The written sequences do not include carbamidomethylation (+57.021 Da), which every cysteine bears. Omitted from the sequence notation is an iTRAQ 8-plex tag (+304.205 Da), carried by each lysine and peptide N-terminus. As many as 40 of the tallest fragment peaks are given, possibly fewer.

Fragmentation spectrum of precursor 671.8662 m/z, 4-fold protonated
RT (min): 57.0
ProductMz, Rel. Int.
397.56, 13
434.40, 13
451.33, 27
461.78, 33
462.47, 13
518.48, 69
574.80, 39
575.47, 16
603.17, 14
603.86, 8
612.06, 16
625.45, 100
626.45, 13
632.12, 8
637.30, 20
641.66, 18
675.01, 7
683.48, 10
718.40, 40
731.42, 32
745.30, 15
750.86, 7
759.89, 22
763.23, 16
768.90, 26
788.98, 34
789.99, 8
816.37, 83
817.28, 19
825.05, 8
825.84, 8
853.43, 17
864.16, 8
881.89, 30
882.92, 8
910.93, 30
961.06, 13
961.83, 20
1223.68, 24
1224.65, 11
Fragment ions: 451.33 (y1 +K), 637.30 (y3 +GE), 397.56 (y4^2 +R), 461.78 (y5^2 +E), 518.48 (y6^2 +L), 574.80 (y7^2 +I), 625.45 (y8^2 +T), 675.01 (y9^2 +V), 731.42 (y10^2 +I), 788.98 (y11^2 +D), 853.43 (y12^2 +E), 910.93 (y13^2 +D), 961.83 (y14^2 +T), 641.66 (y14^3), 763.23 (b4), 1223.68 (b8), 718.40 (b10^2 +IV), 768.90 (b11^2 +T), 881.89 (b13^2 +IL), 632.12 (b3-H2O), 759.89 (b11-H2O^2), 816.37 (b12-H2O^2), 434.40 (b1 or y1-NH3), 745.30 (b4-H2O or y17-H2O^3), 1224.65 (b8 isotope)
First choice: ESELTDEDIVTILERGEK (99%)
Elemental formula: C101[13C]14H194N28[15N]2O42 | Intensity explained: 82% | Bond coverage: 13 of 17 | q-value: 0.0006 | Residues whose order the peaks leave open: E1-L4, G16-E17

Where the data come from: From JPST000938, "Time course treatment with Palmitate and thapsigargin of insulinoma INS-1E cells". The sample was obtained from Rattus rattus. Experimental condition: material: INS-1E insulinoma cells; strain: INS-1E. The sample was digested using trypsin. These are CID spectra acquired on LTQ Orbitrap Velos. Fragment tolerance: 0.5 m/z.